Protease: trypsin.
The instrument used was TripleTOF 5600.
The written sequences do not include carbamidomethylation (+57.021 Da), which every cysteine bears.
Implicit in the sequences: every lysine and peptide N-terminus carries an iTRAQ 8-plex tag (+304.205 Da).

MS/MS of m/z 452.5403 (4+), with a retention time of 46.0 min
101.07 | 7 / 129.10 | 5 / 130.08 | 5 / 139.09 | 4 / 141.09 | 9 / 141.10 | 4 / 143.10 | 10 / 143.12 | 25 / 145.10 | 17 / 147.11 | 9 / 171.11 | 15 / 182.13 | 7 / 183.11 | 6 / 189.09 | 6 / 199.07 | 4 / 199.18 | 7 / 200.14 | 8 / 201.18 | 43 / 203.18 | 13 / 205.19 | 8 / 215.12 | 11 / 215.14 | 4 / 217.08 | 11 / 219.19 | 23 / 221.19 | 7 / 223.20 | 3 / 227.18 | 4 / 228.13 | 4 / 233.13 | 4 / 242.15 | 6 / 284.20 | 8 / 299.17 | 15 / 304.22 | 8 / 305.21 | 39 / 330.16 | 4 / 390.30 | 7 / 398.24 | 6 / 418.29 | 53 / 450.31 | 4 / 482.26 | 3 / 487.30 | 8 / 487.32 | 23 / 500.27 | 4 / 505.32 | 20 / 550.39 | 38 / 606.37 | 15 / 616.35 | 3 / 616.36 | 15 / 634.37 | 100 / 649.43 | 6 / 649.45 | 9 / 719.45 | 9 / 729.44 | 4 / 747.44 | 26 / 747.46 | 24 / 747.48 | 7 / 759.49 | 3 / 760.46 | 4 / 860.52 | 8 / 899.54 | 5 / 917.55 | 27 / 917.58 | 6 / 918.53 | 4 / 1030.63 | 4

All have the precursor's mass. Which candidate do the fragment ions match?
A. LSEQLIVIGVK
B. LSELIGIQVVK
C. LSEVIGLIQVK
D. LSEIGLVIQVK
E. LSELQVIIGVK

Answer: B
In terms of matched b and y ions, the counts are 5 for A, 9 for B, 4 for C, 6 for D and 6 for E.

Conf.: high, 99%
Peak identities:
101.07  imm. Q
143.12  IG-CO internal
171.11  IG internal
189.09  SE-CO internal
199.07  SE-H2O internal
199.18  LI-CO internal
200.14  QV-CO internal
217.08  SE internal
227.18  LI internal
228.13  QV internal
242.15  IQ internal
284.20  LIG internal
299.17  GIQ internal
305.21  cleaved tag
390.30  a1
398.24  GIQV internal
418.29  b1
487.32  b2-H2O
505.32  b2
550.39  y2
606.37  a3
616.36  b3-H2O
634.37  b3
649.45  y3
719.45  a4
729.44  b4-H2O
747.46  b4
759.49  y4-H2O
760.46  y4-NH3
860.52  b5
899.54  b6-H2O
917.55  b6
1030.63  b7